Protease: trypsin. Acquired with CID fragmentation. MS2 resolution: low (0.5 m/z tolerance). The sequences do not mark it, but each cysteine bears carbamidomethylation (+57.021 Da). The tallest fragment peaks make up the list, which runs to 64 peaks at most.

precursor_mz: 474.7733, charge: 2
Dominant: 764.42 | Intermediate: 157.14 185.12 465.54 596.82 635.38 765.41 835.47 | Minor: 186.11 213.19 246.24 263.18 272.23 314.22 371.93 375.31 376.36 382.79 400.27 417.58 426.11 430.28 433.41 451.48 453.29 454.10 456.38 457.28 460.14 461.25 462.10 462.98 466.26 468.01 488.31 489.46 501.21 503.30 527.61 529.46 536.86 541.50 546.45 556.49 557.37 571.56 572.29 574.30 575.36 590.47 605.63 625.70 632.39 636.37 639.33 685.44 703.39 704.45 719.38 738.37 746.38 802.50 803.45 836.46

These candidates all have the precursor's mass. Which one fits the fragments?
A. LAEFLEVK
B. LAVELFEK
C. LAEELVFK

Which one? A, LAEFLEVK.

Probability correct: 99%
Ions assigned: 157.14 is a2, 185.12 is b2, 246.24 is y2, 314.22 is b3, 375.31 is y3, 376.36 is y3 iso1, 461.25 is b4, 462.10 is b4 iso1, 465.54 is precursor-18^2, 488.31 is y4, 489.46 is y4 iso1, 574.30 is b5, 575.36 is b5 iso1, 635.38 is y5, 636.37 is y5 iso1, 703.39 is b6, 704.45 is b6 iso1, 764.42 is y6, 765.41 is y6 iso1, 802.50 is b7, 803.45 is b7 iso1, 835.47 is y7, 836.46 is y7 iso1